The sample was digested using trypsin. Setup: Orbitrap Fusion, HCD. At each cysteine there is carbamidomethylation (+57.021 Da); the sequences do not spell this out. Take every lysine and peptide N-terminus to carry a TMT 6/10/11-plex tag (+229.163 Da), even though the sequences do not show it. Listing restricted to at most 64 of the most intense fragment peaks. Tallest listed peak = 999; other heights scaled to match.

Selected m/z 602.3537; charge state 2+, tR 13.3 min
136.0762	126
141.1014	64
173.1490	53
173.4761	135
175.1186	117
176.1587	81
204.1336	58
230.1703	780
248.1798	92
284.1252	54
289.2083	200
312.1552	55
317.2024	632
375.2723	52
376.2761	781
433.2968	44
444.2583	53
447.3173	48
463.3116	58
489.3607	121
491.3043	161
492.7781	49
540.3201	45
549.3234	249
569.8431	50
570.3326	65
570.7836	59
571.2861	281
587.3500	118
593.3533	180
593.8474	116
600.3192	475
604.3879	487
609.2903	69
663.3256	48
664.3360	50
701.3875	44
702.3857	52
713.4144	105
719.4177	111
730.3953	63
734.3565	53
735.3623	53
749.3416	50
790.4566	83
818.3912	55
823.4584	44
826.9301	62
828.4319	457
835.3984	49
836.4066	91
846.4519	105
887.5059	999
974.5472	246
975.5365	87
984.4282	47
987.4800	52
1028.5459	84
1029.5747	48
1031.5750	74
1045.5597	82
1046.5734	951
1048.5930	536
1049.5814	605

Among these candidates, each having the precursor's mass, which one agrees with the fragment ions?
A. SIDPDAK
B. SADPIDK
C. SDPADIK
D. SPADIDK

Result: D, SPADIDK. The b and y ions that match come to 6 for A, 9 for B, 8 for C and 11 for D.

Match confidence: 0.99
Peak labels:
376.28  y1
491.30  y2
604.39  y3
719.42  y4
790.46  y5
887.51  y6
444.26  y6 2+
317.20  b1
600.32  b4
713.41  b5
828.43  b6
702.39  y4-NH3
289.21  a1
593.35  p-H2O 2+
593.85  p-NH3 2+
284.13  internal PAD
230.17  whole tag